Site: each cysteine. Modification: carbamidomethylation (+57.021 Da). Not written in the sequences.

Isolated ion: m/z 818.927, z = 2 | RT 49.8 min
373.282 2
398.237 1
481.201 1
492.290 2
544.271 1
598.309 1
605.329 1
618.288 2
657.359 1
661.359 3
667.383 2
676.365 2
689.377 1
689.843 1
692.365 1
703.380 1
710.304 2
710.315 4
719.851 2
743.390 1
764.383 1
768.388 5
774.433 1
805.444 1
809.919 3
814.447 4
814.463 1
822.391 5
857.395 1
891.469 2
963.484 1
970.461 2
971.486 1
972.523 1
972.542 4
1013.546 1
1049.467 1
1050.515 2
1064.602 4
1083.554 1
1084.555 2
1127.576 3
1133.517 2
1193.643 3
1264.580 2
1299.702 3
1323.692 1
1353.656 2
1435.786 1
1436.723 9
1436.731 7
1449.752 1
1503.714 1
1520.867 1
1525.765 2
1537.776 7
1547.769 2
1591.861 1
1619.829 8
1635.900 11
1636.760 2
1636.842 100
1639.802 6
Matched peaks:
373.282	y3
667.383	y5
814.447	y6
1064.602	y8
1193.643	y9
1436.723	y11
1537.776	y12
710.315	b6
970.461	b8
1133.517	b9
1264.580	b10
809.919	precursor-H2O²⁺
1636.842	precursor
Proposed peptide: VTNEEHIFYMLLK (confidence 0.99)
Formula: C76H117N17O21S; Calculated mass: 1635.8331 Da; Matched intensity: 57%; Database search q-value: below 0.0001; Order not fixed by the main ion series: N3-E4, L11-K13

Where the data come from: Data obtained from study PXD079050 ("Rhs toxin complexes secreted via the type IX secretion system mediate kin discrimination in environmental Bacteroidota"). In terms of species, the sample is from Chryseobacterium nematophagum. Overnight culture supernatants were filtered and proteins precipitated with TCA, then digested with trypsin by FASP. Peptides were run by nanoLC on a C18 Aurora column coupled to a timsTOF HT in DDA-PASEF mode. Conditions of this sample: material: culture supernatant (secreted proteins); time: overnight culture; extract: TCA precipitation. Peptides were generated by digestion with trypsin. Measured on timsTOF HT.